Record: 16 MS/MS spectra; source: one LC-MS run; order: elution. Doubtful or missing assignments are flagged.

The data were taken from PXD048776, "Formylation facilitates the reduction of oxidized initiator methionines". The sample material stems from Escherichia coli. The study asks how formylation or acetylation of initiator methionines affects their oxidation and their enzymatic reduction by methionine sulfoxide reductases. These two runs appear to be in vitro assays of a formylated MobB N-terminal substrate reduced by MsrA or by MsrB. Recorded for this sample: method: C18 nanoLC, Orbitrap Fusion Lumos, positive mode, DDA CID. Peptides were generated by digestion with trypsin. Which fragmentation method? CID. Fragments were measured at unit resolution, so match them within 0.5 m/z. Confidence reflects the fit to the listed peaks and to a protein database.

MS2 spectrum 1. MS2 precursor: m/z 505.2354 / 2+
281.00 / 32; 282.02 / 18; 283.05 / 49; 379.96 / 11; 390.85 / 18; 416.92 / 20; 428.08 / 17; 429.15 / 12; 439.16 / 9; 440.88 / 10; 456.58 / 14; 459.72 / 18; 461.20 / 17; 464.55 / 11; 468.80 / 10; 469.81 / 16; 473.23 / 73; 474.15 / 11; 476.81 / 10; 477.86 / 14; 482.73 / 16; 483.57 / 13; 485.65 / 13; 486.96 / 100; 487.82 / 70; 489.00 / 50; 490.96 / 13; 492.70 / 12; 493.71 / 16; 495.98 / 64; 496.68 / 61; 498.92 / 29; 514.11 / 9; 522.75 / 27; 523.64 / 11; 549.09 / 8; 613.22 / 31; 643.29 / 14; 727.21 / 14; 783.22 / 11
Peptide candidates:
#1 GPGANPM[+15.9949]HGR [50%]
Annotated peaks:
m/z 283.05: b4
m/z 476.81: y9^2
m/z 495.98: prec-18^2
m/z 613.22: y5
m/z 727.21: y6

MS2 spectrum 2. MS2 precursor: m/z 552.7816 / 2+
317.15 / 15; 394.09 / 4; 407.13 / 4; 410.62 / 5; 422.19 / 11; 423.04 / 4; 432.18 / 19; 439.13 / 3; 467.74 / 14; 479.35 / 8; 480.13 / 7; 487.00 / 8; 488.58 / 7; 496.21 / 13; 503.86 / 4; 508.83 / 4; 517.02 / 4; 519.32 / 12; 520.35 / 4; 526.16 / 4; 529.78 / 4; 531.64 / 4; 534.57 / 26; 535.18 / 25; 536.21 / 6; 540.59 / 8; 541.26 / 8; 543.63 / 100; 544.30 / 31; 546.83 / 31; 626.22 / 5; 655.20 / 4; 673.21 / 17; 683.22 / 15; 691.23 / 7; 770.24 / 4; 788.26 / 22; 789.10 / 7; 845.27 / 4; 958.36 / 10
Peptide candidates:
#1 LGGGHGGHN[+0.9840]GLK [98%]
Elemental formula: C46H73N17O15
Backbone bonds with an ion: 11 of 11
Protein match: Peptidyl-tRNA hydrolase (pth, P0A7D3)
Position in protein: 107-118
Residues the ladder does not order: none
Annotated peaks:
m/z 317.15: y3
m/z 394.09: a5
m/z 410.62: y8^2
m/z 422.19: b5
m/z 423.04: b5 M+1
m/z 432.18: y4
m/z 439.13: y9^2
m/z 467.74: y10^2
m/z 496.21: y11^2
m/z 536.21: b7
m/z 543.63: prec-18^2
m/z 626.22: y6
m/z 655.20: b8-18
m/z 673.21: b8
m/z 683.22: y7
m/z 770.24: b9-18
m/z 788.26: b9
m/z 789.10: b9 M+1
m/z 845.27: b10
m/z 958.36: b11

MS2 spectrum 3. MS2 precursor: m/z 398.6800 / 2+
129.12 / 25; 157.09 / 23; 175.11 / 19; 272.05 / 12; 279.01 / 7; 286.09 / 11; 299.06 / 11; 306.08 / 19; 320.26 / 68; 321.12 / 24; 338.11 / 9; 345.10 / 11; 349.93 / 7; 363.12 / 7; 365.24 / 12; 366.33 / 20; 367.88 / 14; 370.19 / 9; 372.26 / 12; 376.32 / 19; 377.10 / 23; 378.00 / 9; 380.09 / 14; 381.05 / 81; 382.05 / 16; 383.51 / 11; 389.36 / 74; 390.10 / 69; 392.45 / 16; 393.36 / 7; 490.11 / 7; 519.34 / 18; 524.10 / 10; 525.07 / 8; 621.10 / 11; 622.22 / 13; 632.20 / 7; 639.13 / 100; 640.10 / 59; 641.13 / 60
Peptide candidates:
#1 GVDM[+15.9949]AMR picked at isotope +1 [98%]
Elemental formula: C30H54N10O11S2
Backbone bonds with an ion: 5 of 6
Protein match: Bifunctional protein PutA (putA, P09546)
Position in protein: 247-253
Residues the ladder does not order: G1-V2
Annotated peaks:
m/z 129.12: a2
m/z 157.09: b2 or y1-18
m/z 175.11: y1
m/z 272.05: b3
m/z 306.08: y2
m/z 320.26: y5^2
m/z 377.10: y3
m/z 389.36: prec-18^2
m/z 390.10: prec-17^2
m/z 490.11: b5
m/z 524.10: y4
m/z 621.10: b6
m/z 622.22: y5-17
m/z 639.13: y5

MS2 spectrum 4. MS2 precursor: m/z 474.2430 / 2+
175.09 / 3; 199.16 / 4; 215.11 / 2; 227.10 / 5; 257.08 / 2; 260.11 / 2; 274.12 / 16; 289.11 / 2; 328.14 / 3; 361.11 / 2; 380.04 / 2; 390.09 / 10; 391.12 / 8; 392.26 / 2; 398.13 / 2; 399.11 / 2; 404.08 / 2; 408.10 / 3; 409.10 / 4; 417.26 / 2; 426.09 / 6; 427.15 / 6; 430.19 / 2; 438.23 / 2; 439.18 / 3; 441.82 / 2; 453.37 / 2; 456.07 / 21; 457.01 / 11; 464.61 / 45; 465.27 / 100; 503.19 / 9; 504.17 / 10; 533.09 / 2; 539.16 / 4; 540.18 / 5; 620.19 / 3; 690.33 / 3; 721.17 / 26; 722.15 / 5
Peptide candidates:
#1 ILTSEN[+0.9840]NR [75%]
#2 ILTSENN[+0.9840]R [20%]
Localization is not certain.
Protein match: Riboflavin synthase (ribC, P0AFU8)
Position in protein: 112-119
Annotated peaks (first sequence):
m/z 175.09: y1
m/z 199.16: a2
m/z 227.10: b2
m/z 289.11: y2
m/z 328.14: b3
m/z 361.11: y6^2
m/z 404.08: y3
m/z 465.27: prec-18^2
m/z 533.09: y4
m/z 620.19: y5
m/z 721.17: y6
m/z 722.15: y6 M+1

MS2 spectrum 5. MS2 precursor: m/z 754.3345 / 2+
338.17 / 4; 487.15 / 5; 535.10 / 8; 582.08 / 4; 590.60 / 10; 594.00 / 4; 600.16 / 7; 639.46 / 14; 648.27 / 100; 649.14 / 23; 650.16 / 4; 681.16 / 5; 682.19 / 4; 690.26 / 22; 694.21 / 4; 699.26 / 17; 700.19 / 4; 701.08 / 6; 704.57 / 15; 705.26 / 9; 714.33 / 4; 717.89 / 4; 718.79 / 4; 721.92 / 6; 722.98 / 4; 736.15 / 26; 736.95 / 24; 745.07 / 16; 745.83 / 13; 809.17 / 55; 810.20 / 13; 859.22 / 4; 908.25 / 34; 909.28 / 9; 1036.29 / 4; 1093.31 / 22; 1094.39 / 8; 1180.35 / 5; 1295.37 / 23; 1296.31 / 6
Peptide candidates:
#1 VIN[+0.9840]SGQVC[+57.0215]NC[+57.0215]AER [98%]
Elemental formula: C58H98N20O23S2
Backbone bonds with an ion: 9 of 12
Protein match: Lactaldehyde dehydrogenase (aldA, P25553)
Position in protein: 278-290
Residues the ladder does not order: C10-R13
Annotated peaks:
m/z 535.10: y4
m/z 590.60: y10^2
m/z 600.16: b6
m/z 648.27: y11^2
m/z 649.14: y5
m/z 650.16: y5 M+1
m/z 681.16: b7-18
m/z 699.26: b7
m/z 700.19: b7 M+1
m/z 704.57: y12^2
m/z 745.07: prec-18^2
m/z 809.17: y6
m/z 810.20: y6 M+1
m/z 859.22: b8
m/z 908.25: y7
m/z 909.28: y7 M+1
m/z 1036.29: y8
m/z 1093.31: y9
m/z 1094.39: y9 M+1
m/z 1180.35: y10
m/z 1295.37: y11
m/z 1296.31: y11 M+1

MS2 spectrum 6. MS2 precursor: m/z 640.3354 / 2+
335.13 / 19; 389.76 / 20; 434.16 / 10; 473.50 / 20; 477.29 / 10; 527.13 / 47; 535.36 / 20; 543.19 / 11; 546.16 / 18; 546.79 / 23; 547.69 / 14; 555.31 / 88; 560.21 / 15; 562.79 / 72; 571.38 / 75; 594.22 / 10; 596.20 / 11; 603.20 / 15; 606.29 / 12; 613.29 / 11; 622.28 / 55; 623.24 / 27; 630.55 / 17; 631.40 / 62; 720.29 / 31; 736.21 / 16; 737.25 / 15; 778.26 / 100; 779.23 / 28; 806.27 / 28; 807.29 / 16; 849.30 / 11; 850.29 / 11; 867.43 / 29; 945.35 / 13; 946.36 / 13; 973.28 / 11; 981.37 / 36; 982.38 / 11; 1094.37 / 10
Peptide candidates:
#1 AVQNFNATVSTK [99%]
Elemental formula: C55H90N16O19
Backbone bonds with an ion: 8 of 11
Protein match: LPS-assembly protein LptD (lptD, Q8XA13)
Position in protein: 364-375
Residues the ladder does not order: A1-V2, S10-K12
Annotated peaks:
m/z 335.13: y3
m/z 434.16: y4
m/z 535.36: y5
m/z 543.19: b5-17
m/z 555.31: y10^2
m/z 560.21: b5
m/z 606.29: y6
m/z 631.40: prec-18^2
m/z 720.29: y7
m/z 867.43: y8
m/z 945.35: b9
m/z 981.37: y9
m/z 982.38: y9 M+1

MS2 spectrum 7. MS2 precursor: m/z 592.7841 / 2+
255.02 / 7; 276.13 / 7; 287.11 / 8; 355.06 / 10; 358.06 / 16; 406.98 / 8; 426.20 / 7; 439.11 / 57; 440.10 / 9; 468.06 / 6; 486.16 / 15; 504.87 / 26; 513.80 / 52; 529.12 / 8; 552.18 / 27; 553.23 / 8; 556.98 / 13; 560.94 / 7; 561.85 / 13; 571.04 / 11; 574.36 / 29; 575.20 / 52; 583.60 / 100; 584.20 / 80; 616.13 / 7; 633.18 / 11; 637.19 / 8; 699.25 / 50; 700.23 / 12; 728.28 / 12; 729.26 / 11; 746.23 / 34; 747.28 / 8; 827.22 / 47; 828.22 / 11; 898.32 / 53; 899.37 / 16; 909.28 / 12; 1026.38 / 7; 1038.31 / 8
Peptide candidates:
#1 GTQAQFIM[+31.9898]EK [90%]
Elemental formula: C50H81N13O18S
Backbone bonds with an ion: 8 of 9
Protein match: Adenylate kinase (adk, P69442)
Position in protein: 14-23
Residues the ladder does not order: G1-T2
Annotated peaks:
m/z 276.13: y2
m/z 287.11: b3
m/z 358.06: b4
m/z 439.11: y3
m/z 440.10: y3 M+1
m/z 468.06: b5-18
m/z 486.16: b5
m/z 504.87: y8-18^2
m/z 513.80: y8^2
m/z 552.18: y4
m/z 553.23: y4 M+1
m/z 583.60: prec-18^2
m/z 616.13: b6-17
m/z 633.18: b6
m/z 699.25: y5
m/z 700.23: y5 M+1
m/z 728.28: b7-18
m/z 746.23: b7
m/z 747.28: b7 M+1
m/z 827.22: y6
m/z 828.22: y6 M+1
m/z 898.32: y7
m/z 899.37: y7 M+1
m/z 909.28: b8
m/z 1026.38: y8
m/z 1038.31: b9

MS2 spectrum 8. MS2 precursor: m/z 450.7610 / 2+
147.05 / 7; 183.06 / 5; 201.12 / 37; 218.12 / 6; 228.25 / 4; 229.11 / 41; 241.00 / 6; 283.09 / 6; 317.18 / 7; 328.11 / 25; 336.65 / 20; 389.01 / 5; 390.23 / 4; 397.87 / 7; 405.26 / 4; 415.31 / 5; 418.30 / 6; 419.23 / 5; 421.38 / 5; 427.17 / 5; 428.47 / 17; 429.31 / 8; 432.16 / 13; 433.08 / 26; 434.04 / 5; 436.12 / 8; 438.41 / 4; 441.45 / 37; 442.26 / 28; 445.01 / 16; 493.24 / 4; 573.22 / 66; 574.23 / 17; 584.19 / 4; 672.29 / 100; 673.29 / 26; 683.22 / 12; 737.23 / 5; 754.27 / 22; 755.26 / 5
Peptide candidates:
#1 N[+0.9840]LVQQVAK [98%]
Elemental formula: C39H69N11O13
Backbone bonds with an ion: 5 of 7
Protein match: Malate dehydrogenase (mdh, P61891)
Position in protein: 100-107
Residues the ladder does not order: N1-L2
Annotated peaks:
m/z 147.05: y1
m/z 201.12: a2
m/z 218.12: y2
m/z 229.11: b2
m/z 317.18: y3
m/z 328.11: b3
m/z 336.65: y6^2
m/z 427.17: y4-18
m/z 441.45: prec-18^2
m/z 573.22: y5
m/z 574.23: y5 M+1
m/z 584.19: b5
m/z 672.29: y6
m/z 673.29: y6 M+1
m/z 683.22: b6
m/z 737.23: b7-17
m/z 754.27: b7
m/z 755.26: b7 M+1

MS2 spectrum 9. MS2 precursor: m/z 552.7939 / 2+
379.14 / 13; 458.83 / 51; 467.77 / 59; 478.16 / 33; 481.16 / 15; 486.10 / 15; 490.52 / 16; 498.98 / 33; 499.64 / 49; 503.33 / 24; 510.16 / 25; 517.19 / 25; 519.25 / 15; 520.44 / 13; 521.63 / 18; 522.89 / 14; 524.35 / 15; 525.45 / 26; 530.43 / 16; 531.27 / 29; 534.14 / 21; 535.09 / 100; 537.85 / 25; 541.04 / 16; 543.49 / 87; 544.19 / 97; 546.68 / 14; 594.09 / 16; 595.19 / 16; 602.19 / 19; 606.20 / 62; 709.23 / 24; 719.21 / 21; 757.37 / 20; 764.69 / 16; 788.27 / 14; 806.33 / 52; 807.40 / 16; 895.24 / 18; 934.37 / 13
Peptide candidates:
#1 VAQSLQTW[+15.9949]R [70%]
Annotated peaks:
m/z 467.77: y7^2
m/z 478.16: y3
m/z 481.16: b5-18
m/z 498.98: b5
m/z 503.33: y8^2
m/z 543.49: prec-18^2
m/z 606.20: y4
m/z 719.21: y5
m/z 806.33: y6
m/z 807.40: y6 M+1
m/z 934.37: y7

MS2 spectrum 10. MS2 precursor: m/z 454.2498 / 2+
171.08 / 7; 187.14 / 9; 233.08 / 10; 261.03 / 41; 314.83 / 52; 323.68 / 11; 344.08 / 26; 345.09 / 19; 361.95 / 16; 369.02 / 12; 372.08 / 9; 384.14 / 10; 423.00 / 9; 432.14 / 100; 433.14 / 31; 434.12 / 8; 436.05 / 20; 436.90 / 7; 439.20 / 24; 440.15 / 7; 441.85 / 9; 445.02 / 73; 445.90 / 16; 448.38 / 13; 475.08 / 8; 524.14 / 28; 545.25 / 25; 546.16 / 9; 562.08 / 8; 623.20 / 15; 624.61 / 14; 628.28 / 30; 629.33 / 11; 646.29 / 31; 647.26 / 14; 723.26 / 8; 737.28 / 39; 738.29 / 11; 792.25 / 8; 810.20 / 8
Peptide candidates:
#1 GLNVTIM[+31.9898]K [90%]
Elemental formula: C38H70N10O13S
Backbone bonds with an ion: 4 of 7
Protein match: CTP synthase (pyrG, P0A7E7)
Position in protein: 33-40
Residues the ladder does not order: G1-L2, I6-K8
Annotated peaks:
m/z 171.08: b2
m/z 369.02: y6^2
m/z 384.14: b4
m/z 423.00: y3
m/z 445.02: prec-18^2
m/z 524.14: y4
m/z 623.20: y5
m/z 737.28: y6
m/z 738.29: y6 M+1

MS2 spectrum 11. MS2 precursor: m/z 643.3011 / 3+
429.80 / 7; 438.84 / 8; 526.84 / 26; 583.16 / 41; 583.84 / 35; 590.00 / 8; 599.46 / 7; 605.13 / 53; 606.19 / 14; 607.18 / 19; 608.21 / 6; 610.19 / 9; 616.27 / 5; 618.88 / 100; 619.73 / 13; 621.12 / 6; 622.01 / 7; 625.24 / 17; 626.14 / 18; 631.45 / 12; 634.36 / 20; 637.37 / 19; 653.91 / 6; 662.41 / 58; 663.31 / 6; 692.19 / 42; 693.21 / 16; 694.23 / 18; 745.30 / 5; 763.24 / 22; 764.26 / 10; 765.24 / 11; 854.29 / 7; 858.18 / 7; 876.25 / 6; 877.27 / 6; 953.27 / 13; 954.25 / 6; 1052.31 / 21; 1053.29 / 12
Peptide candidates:
#1 KGEM[+31.9898]NFDVVIASPDAM[+15.9949]R [35%]
Annotated peaks:
m/z 438.84: y8^2
m/z 526.84: b9^2
m/z 583.16: b10^2
m/z 605.13: y5
m/z 606.19: y5 M+1
m/z 610.19: b11-17^2 or b11-18^2
m/z 618.88: b11^2
m/z 637.37: prec-18^3
m/z 662.41: b12^2
m/z 692.19: y6
m/z 693.21: y6 M+1
m/z 745.30: y7-18
m/z 763.24: y7
m/z 764.26: y7 M+1
m/z 854.29: b7
m/z 876.25: y8
m/z 877.27: b16^2
m/z 953.27: b8
m/z 954.25: b8 M+1
m/z 1052.31: b9
m/z 1053.29: b9 M+1

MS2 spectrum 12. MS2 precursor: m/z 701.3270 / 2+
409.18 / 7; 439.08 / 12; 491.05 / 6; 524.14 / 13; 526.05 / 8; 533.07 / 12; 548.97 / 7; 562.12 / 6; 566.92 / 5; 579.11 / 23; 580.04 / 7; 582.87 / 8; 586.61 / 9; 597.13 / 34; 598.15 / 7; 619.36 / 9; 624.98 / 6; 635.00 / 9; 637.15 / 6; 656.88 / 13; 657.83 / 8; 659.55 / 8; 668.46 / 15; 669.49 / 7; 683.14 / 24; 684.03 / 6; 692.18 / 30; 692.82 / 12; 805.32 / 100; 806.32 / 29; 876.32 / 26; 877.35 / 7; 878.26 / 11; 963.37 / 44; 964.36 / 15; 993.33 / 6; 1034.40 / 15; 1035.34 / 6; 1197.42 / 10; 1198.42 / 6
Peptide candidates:
#1 GM[+15.9949]YASAPALDFSR [99%]
Elemental formula: C61H92N16O20S
Backbone bonds with an ion: 8 of 12
Protein match: D-tagatose-1,6-bisphosphate aldolase subunit GatY (gatY, Q8X4R2)
Position in protein: 181-193
Residues the ladder does not order: G1-M2, P7-A8, F11-R13
Annotated peaks:
m/z 409.18: y3
m/z 439.08: b4
m/z 524.14: y4
m/z 526.05: b5
m/z 579.11: b6-18
m/z 580.04: b6-18 M+1
m/z 597.13: b6
m/z 598.15: b6 M+1
m/z 637.15: y5
m/z 692.18: prec-18^2
m/z 805.32: y7
m/z 806.32: y7 M+1
m/z 876.32: y8
m/z 877.35: y8 M+1
m/z 878.26: b9
m/z 963.37: y9
m/z 964.36: y9 M+1
m/z 993.33: b10
m/z 1034.40: y10
m/z 1035.34: y10 M+1
m/z 1197.42: y11
m/z 1198.42: y11 M+1

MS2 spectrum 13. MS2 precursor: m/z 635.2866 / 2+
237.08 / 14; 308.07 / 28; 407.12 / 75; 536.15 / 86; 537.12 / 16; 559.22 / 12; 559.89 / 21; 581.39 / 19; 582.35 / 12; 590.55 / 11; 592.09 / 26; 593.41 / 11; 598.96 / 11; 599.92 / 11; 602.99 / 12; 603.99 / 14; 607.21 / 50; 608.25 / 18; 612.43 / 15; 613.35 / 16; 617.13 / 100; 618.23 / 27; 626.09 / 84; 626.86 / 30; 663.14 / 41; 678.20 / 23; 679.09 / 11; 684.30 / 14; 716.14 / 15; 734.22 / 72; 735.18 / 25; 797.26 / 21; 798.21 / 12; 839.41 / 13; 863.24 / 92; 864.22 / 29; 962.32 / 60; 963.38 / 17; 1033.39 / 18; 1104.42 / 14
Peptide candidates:
#1 VETDFAAEVAAM[+15.9949] [99%]
Elemental formula: C54H84N12O21S
Backbone bonds with an ion: 7 of 11
Protein match: Elongation factor Ts (tsf, P0A6P3)
Position in protein: 268-279
Residues the ladder does not order: V1-F5
Annotated peaks:
m/z 237.08: y2
m/z 308.07: y3
m/z 407.12: y4
m/z 536.15: y5
m/z 537.12: y5 M+1
m/z 592.09: b5
m/z 607.21: y6
m/z 608.25: y6 M+1
m/z 626.09: prec-18^2
m/z 663.14: b6
m/z 678.20: y7
m/z 679.09: y7 M+1
m/z 716.14: b7-18
m/z 734.22: b7
m/z 735.18: b7 M+1
m/z 863.24: b8
m/z 864.22: b8 M+1
m/z 962.32: b9
m/z 963.38: b9 M+1
m/z 1033.39: b10
m/z 1104.42: b11

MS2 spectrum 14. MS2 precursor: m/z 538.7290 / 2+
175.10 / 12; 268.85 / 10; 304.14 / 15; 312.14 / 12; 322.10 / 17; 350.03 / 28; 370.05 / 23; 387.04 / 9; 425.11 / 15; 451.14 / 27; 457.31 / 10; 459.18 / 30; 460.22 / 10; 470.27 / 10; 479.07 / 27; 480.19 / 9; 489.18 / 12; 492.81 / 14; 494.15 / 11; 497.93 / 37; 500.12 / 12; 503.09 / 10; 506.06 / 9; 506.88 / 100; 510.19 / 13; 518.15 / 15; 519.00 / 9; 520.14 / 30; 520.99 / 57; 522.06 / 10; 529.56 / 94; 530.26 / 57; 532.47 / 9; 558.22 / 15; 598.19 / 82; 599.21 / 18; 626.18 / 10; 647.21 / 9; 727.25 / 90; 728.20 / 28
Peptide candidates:
#1 M[+15.9949]W[+15.9949]EFFER [90%]
Elemental formula: C50H65N11O14S
Backbone bonds with an ion: 5 of 6
Protein match: Large ribosomal subunit protein uL5 (rplE, P62401)
Position in protein: 96-102
Residues the ladder does not order: M1-W2
Annotated peaks:
m/z 175.10: y1
m/z 304.14: y2
m/z 322.10: a2
m/z 350.03: b2
m/z 451.14: y3
m/z 479.07: b3
m/z 480.19: b3 M+1
m/z 529.56: prec-18^2
m/z 598.19: y4
m/z 599.21: y4 M+1
m/z 626.18: b4
m/z 727.25: y5
m/z 728.20: y5 M+1

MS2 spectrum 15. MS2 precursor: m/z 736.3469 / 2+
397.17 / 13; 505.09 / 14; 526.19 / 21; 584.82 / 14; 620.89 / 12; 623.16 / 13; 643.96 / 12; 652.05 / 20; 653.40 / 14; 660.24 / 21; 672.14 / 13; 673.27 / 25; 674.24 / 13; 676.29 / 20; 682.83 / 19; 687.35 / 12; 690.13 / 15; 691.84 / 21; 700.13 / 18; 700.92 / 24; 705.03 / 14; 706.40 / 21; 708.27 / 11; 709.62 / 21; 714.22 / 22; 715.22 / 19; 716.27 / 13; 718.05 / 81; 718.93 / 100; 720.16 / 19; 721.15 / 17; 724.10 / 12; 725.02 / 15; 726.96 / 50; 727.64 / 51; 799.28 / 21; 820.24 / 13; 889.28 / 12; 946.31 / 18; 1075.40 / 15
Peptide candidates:
#1 [+26.0157]-LADAEFFFNTDR [40%]
Annotated peaks:
m/z 397.17: b4
m/z 505.09: y4
m/z 526.19: b5
m/z 673.27: b6
m/z 674.24: b6 M+1
m/z 727.64: prec-18^2
m/z 799.28: y6
m/z 820.24: b7
m/z 946.31: y7
m/z 1075.40: y8

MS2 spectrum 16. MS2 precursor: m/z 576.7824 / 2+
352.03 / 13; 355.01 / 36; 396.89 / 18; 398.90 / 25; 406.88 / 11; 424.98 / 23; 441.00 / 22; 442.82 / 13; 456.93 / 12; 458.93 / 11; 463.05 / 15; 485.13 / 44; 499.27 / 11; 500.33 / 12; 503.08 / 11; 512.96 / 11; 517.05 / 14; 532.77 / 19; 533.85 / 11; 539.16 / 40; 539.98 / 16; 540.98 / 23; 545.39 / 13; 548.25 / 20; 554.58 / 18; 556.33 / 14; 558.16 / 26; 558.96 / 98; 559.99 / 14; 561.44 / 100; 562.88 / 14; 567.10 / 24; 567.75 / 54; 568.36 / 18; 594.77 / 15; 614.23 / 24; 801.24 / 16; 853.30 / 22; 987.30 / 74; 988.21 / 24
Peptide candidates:
#1 EGLPAADFSVF [98%]
Elemental formula: C54H77N11O17
Backbone bonds with an ion: 5 of 10
Protein match: NADH-quinone oxidoreductase subunit C/D (nuoC, Q8XCW9)
Position in protein: 89-99
Residues the ladder does not order: E1-L3, P4-A6, S9-V10
Annotated peaks:
m/z 352.03: y3
m/z 499.27: y4
m/z 539.16: b6
m/z 539.98: b6 M+1
m/z 567.75: prec-18^2
m/z 614.23: y5
m/z 801.24: b8
m/z 853.30: y8
m/z 987.30: b10
m/z 988.21: b10 M+1